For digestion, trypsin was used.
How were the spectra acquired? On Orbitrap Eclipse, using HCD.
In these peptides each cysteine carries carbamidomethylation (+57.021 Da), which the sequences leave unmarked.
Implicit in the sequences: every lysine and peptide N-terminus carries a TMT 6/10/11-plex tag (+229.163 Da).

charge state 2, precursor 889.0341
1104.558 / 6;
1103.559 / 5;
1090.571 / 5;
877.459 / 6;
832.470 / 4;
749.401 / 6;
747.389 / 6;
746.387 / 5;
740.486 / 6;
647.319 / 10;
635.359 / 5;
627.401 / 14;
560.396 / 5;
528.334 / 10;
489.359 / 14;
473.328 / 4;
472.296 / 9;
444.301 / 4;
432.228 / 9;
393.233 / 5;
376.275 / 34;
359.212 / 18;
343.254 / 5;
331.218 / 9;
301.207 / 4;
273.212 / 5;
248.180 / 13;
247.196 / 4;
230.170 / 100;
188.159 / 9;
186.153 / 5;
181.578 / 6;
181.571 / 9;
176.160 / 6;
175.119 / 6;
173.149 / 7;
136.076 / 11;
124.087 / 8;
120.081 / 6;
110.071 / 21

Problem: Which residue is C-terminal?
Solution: Lysine, symbol K.

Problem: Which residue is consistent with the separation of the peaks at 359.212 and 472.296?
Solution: The peaks are 113.084 apart, matching leucine or isoleucine (L/I) with residue mass 113.084.

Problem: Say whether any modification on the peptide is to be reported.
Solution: None.

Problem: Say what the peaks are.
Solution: immonium Y (136.076), cleaved tag (230.170), a1 (331.218), b1 (359.212), y1 (376.275), a2 (444.301), b2 (472.296), y2 (489.359), b3 (635.359), b4 (749.401), b5 (877.459), b7 (1090.571)

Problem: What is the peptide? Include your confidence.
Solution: EIYNQVNVVLK
Confidence: very high

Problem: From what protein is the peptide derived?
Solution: CYFIP-related Rac1 interactor B (Cyrib, Q921M7), residues 34 to 44.

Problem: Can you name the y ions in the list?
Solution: y1 and y2.

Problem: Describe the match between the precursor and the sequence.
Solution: -0.8 ppm, based on a calculated m/z of 889.0348.

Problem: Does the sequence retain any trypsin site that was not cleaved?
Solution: No, none.